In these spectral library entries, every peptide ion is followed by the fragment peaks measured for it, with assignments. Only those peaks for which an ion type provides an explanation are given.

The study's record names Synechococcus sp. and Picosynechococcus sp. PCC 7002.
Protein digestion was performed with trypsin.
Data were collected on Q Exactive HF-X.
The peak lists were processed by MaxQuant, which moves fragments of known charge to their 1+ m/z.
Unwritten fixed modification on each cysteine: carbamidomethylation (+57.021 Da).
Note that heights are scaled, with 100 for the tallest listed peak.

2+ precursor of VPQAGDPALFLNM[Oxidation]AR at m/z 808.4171
1048.557|100.00% [y9],
984.560|92.68% [y9-CH4SO],
469.202|50.34% [int. PQAGD],
226.118|47.17% [int. PQ],
1291.627|32.67% [y12],
1156.605|25.24% [y11-CH4SO],
767.381|20.19% [y6],
297.154|19.67% [int. PQA],
568.271|16.81% [b6],
1220.615|15.11% [y11],
325.187|14.97% [b3],
1516.750|13.32% [y14],
396.224|9.90% [b4],
703.383|7.57% [y6-CH4SO],
880.471|7.01% [y7],
1355.697|6.82% [y13-CH4SO],
620.310|6.54% [y5],
750.369|6.16% [y6-NH3],
1163.583|6.15% [y10],
307.176|5.39% [b3-H2O],
368.227|4.90% [a4],
816.474|4.67% [y7-CH4SO],
951.507|4.45% [y8],
372.151|4.41% [int. QAGD],
507.228|3.83% [y4]
Assignment confidence: 0.99

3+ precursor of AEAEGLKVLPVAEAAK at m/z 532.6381
201.087|100.00% [b2],
685.385|97.85% [y7],
489.268|56.64% [y5],
798.450|55.71% [b8],
289.187|34.50% [y3],
258.109|27.12% [int. AEG],
397.209|21.14% [int. PVAE],
539.281|19.96% [int. PVAEAA],
588.333|19.93% [y6],
897.538|19.75% [y9],
343.199|19.18% [y7²⁺],
218.150|18.27% [y2],
272.126|16.78% [b3],
780.448|15.08% [y8-H2O],
200.140|11.18% [y2-H2O],
468.247|11.07% [int. PVAEA]
Assignment confidence: 0.99